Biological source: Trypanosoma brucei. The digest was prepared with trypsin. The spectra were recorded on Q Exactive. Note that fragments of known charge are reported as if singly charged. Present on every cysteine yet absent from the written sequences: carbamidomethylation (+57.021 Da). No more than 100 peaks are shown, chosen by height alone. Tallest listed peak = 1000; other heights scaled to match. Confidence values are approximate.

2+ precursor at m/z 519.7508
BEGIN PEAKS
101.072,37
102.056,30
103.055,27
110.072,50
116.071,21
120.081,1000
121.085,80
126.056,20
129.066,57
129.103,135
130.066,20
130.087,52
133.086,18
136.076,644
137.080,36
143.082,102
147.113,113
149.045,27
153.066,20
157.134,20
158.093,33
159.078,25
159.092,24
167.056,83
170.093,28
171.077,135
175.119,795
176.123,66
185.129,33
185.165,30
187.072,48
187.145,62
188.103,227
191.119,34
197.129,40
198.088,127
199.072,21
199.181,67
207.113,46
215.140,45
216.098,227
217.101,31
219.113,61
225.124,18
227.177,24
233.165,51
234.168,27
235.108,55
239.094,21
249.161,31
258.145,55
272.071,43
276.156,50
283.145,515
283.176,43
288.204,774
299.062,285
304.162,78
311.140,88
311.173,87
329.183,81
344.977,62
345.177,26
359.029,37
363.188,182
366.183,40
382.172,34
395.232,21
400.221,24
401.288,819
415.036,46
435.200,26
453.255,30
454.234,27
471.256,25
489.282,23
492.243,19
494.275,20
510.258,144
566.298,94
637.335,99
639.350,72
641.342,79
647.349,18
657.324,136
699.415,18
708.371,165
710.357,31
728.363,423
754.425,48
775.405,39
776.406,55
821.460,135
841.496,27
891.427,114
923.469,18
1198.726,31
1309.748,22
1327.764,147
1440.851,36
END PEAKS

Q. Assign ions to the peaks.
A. y1 +K = 147.113 | y2 +E = 276.156 | y3 +S = 363.188 | y4 +F = 510.258 | y5 +F = 657.324 | y6 +A = 728.363 | y7 +Y = 891.427 | b2 +FY = 311.140 | y1-H2O = 129.103 | y1-NH3 = 130.087 | y2-H2O = 258.145 | y3-H2O = 345.177 | y4-H2O = 492.243 | y6-H2O = 710.357 | a2 = 283.145 | int AFF = 366.183 | Imm-E = 102.056 | Imm-F = 120.081 | Imm-Y = 136.076 | Imm-F 13C = 121.085 | Imm-Y 13C = 137.080

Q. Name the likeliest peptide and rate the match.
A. FYAFFSEK, 0.99

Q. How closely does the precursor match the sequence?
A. m/z calculated: 519.7502. Resulting error: +1.2 ppm.

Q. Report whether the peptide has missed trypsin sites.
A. None present.

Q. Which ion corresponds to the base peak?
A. At m/z 120.081 the ion is Imm-F, which denotes the immonium ion of phenylalanine.